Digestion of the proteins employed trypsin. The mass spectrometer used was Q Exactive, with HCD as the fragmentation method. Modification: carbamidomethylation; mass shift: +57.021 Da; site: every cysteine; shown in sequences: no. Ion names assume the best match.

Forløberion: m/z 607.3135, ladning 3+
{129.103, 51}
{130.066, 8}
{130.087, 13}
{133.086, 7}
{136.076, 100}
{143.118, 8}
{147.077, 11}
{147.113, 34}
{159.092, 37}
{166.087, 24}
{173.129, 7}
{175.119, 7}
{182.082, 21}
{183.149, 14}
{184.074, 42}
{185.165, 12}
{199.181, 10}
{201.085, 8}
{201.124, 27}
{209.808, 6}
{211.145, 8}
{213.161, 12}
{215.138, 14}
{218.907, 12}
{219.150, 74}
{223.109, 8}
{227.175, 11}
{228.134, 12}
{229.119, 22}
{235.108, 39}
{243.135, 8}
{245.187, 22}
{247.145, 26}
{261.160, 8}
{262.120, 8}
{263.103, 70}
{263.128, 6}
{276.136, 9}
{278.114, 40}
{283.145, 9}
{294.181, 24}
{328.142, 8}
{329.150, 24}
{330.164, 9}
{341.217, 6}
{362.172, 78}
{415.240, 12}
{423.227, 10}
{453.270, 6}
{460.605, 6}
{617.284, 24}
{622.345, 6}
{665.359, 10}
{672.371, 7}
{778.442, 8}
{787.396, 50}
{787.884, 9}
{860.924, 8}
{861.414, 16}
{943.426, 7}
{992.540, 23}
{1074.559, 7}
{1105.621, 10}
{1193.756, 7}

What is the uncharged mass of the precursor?
In daltons, 1818.919, from (m/z − 1.00728) × 3.

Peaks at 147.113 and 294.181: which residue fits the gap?
A residue mass of 147.068, that of phenylalanine (F), matches the observed gap of 147.068.

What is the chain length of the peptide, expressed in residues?
15 amino acid residues.

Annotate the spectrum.
147.113	y1 +K
294.181	y2 +F
423.227	y3 +E
665.359	y5 +LE
778.442	y6 +L
992.540	y8 +DV
1105.621	y9 +L
672.371	y11++ +TH
787.396	y13++ +DD
860.924	y14++ +F
247.145	b2 +VF
362.172	b3 +D
943.426	b8
129.103	y1-H2O
130.087	y1-NH3
219.150	a2

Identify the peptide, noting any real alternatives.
{"VFDDTHLDVLLEEFK": "high, 99%"}

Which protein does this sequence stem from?
Uncharacterized protein (NEMVEDRAFT_v1g178345, A7RIF4), residues 246 to 260.

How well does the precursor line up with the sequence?
Error in ppm: +8.1 (calculated m/z 607.3086).

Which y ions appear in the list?
y1, y2, y3, y5, y6, y8, y9, y11, y13 and y14.